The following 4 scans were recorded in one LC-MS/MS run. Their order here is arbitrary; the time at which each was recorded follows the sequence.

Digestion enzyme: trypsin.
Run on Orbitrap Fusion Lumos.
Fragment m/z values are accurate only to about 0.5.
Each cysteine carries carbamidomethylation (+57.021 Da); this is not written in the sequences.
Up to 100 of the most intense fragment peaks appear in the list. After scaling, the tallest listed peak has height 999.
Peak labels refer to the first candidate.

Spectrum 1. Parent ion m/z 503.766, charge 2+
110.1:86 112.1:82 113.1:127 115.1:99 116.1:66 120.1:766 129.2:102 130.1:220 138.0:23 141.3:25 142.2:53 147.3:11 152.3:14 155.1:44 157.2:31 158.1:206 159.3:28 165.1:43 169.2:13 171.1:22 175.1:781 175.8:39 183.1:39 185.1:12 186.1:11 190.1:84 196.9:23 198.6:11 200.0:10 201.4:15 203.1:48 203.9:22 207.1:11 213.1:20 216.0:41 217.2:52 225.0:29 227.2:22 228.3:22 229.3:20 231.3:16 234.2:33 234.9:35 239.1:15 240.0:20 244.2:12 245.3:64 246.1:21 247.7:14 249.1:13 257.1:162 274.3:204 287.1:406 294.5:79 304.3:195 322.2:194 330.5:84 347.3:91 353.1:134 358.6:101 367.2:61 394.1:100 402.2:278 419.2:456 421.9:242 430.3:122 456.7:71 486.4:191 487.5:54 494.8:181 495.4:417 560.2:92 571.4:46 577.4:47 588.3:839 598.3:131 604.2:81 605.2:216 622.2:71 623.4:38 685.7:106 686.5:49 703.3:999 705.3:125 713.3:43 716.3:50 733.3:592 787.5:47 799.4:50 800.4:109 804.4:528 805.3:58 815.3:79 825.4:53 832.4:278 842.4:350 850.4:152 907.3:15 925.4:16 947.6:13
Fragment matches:
* 175.1 = y1 +R
* 274.3 = y2 +V
* 402.2 = y3 +Q
* 588.3 = y4 +W
* 703.3 = y5 +D
* 430.3 = y6++ +R
* 419.2 = b3 +FRD
* 605.2 = b4 +W
* 733.3 = b5 +Q
* 832.4 = b6 +V
* 157.2 = y1-H2O
* 158.1 = y1-NH3
* 257.1 = y2-NH3
* 571.4 = y4-NH3
* 842.4 = y6-NH3
* 287.1 = b2-NH3
* 716.3 = b5-NH3
* 815.3 = b6-NH3
* 705.3 = a5
* 494.8 = precursor-H2O++
Peptide call: FRDWQVR - 99%
tR = 5.7 min

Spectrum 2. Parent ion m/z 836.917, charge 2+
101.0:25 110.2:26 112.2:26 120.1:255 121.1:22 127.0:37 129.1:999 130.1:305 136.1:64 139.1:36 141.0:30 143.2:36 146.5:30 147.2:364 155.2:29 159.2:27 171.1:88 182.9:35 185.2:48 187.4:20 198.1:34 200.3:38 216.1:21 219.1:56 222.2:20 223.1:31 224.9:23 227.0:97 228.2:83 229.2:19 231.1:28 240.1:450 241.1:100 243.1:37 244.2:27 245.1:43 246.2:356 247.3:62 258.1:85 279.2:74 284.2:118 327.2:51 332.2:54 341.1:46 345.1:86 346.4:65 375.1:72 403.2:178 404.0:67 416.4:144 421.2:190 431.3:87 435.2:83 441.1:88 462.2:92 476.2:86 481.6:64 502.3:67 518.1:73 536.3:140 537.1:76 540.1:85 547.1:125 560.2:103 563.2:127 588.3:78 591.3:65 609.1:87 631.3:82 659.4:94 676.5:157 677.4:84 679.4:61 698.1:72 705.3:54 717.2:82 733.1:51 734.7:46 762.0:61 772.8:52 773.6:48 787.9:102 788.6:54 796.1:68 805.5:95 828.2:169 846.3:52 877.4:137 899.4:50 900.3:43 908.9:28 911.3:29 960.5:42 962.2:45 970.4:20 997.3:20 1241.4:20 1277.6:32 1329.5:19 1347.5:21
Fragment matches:
* 147.2 = y1 +K
* 246.2 = y2 +V
* 416.4 = y4 +AV
* 676.5 = y6 +LF
* 805.5 = y7 +E
* 258.1 = b2 +EK
* 421.2 = b3 +Y
* 536.3 = b4 +D
* 997.3 = b8
* 129.1 = y1-H2O
* 327.2 = y3-H2O
* 659.4 = y6-NH3
* 240.1 = b2-H2O
* 403.2 = b3-H2O or y7++
* 828.2 = precursor-H2O++
* 120.1 = imm. F
* 136.1 = imm. Y
* 677.4 = y6 isotope
Peptide call: EKYDNM[+15.9949]AELFAVVK - 95%
tR = 10.3 min

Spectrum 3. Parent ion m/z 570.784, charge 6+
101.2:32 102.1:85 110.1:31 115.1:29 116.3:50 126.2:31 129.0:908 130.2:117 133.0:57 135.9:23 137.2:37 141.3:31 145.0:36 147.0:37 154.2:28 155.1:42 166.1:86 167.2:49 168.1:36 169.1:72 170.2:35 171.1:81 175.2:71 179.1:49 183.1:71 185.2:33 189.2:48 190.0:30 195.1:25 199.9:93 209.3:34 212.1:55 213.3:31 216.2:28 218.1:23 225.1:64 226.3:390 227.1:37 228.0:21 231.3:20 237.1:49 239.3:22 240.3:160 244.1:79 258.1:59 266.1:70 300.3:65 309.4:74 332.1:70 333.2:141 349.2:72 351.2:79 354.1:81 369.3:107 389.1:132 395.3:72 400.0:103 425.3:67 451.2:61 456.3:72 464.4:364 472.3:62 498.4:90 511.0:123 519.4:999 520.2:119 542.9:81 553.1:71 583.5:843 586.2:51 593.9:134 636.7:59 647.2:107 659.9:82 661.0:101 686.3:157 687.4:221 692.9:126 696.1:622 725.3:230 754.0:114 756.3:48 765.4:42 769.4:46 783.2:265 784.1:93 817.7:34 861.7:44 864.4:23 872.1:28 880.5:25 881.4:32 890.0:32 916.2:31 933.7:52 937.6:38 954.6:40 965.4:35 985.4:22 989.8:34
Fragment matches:
* 175.2 = y1 +R
* 333.2 = y3 +GT
* 687.4 = y6 +PQE
* 519.4 = y9++ +PPR
* 583.5 = y10++ +K
* 696.1 = y12++ +PK
* 593.9 = y16+++
* 692.9 = y19+++ +PAE
* 725.3 = y20+++ +P
* 199.9 = b2 +AQ
Peptide call: AQTDKETSEEKPPAEGSEDPKKPPRPQEGTR - 99%
tR = 3.4 min

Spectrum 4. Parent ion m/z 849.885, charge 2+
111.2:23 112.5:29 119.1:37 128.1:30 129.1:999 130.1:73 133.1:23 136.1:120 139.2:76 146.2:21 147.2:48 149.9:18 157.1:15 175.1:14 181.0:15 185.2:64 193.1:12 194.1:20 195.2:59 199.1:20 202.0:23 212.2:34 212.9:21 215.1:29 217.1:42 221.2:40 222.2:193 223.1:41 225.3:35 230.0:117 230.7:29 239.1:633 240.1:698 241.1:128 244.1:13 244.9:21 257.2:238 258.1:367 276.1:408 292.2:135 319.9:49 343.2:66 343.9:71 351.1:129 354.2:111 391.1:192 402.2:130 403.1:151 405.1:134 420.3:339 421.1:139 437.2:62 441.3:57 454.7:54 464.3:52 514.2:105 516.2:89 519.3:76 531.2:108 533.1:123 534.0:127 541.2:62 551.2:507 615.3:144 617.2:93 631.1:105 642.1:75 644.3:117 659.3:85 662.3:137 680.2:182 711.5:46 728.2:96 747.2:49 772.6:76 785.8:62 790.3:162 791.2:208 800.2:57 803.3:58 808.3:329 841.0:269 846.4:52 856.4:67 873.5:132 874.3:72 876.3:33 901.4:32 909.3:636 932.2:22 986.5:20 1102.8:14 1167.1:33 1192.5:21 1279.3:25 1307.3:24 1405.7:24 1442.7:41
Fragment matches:
* 147.2 = y1 +K
* 276.1 = y2 +E
* 391.1 = y3 +D
* 551.2 = y4 +C
* 680.2 = y5 +E
* 808.3 = y6 +Q
* 405.1 = y6++
* 909.3 = y7 +T
* 1442.7 = y11
* 785.8 = y12++ +K
* 257.2 = b2 +QK
* 420.3 = b3 +Y
* 129.1 = y1-H2O
* 258.1 = y2-H2O
* 533.1 = y4-H2O
* 534.0 = y4-NH3
* 662.3 = y5-H2O
* 791.2 = y6-NH3
* 239.1 = b2-H2O
* 240.1 = b2-NH3
* 402.2 = b3-H2O
* 403.1 = b3-NH3
* 531.2 = b4-NH3
* 659.3 = b5-H2O
* 873.5 = b7-H2O
* 1405.7 = b11-H2O
* 790.3 = b6 or y6-H2O
* 841.0 = precursor-H2O++
* 136.1 = imm. Y
Peptide call: QKYQELTQECDEK - 99%
tR = 4.6 min